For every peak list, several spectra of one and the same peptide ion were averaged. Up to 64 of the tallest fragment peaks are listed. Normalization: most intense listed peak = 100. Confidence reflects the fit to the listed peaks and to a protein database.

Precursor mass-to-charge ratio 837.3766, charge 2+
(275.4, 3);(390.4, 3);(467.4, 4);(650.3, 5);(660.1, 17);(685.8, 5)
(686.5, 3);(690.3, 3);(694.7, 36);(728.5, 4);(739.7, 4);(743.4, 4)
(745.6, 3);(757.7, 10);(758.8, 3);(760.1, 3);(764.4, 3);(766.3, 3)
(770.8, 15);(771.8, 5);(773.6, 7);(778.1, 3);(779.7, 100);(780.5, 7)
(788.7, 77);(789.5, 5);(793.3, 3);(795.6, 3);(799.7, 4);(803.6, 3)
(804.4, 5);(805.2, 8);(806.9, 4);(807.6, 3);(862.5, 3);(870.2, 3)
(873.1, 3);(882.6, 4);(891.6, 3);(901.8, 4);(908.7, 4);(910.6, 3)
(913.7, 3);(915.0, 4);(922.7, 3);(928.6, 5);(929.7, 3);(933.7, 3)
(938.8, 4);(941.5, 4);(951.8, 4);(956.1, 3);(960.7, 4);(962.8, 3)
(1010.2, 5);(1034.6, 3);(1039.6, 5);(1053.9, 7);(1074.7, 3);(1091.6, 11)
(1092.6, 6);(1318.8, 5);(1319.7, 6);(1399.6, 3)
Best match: TSS[Phospho]NIYDYFLDKK (confidence 0.75); or T[Phospho]SSNIYDYFLDKK (confidence 0.20)
Peak identities under the best match:
* 275.4 = y2
* 390.4 = y3
* 650.3 = y5
* 660.1 = y10^2
* 694.7 = y11-H3PO4^2
* 743.4 = y11^2
* 788.7 = parent-H3PO4^2
* 795.6 = y6-H2O
* 910.6 = y7-H2O
* 928.6 = y7
* 929.7 = y7 M+1
* 1091.6 = y8
* 1092.6 = y8 M+1
* 1318.8 = y10
* 1399.6 = b11

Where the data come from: The sample material stems from Plasmodium falciparum. Fragmented using CID. Fragment m/z values are accurate only to about 0.5.